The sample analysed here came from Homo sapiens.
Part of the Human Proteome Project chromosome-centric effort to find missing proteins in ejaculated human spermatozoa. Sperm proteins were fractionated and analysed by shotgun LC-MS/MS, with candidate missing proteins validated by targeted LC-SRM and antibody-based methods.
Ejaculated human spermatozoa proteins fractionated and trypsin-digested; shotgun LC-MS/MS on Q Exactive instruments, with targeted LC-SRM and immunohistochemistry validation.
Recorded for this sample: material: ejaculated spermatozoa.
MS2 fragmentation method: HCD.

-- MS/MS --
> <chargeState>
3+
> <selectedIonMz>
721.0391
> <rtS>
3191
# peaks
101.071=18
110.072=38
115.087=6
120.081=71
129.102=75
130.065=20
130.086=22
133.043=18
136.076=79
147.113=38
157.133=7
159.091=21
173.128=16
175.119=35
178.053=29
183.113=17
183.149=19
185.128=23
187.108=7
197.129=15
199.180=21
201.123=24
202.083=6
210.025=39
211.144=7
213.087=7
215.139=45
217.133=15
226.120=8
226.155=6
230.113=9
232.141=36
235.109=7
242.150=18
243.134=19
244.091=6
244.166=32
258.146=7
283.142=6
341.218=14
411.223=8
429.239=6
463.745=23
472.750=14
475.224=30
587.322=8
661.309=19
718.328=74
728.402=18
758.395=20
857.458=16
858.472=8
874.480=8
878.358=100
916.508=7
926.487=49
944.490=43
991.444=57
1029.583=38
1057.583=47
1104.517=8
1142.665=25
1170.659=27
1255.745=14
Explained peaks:
y1 +R: 175.119
y2 +G: 232.141
y4 +NE: 475.224
y5 +W: 661.309
y6 +G: 718.328
y7 +C[Carbamidomethyl]: 878.358
y8 +I: 991.444
y9 +L: 1104.517
b3 +SGG: 202.083
b8: 758.395
b9 +V: 857.458
b9 2+: 429.239
b10 +S: 944.490
b10 2+: 472.750
b11 +L: 1057.583
b12 +L: 1170.659
b4-H2O: 283.142
b10-H2O: 926.487
b10-H2O 2+: 463.745
a11: 1029.583
a12: 1142.665
internal SL-CO: 173.128
internal SL-H2O: 183.113
internal VS: 187.108
internal SL: 201.123
internal NE: 244.091
imm. F: 120.081
imm. C(cam): 133.043
imm. W: 159.091
Candidate peptides:
1) SGGVRPFGVSLLIC[Carbamidomethyl]GWNEGR | confident, 99%
Molecular formula: C95H149N29O27S | Calculated mass: 2160.0898 Da | Mass error: +2.6 ppm | Protein's organism: Homo sapiens | Observed mass: 2160.095 Da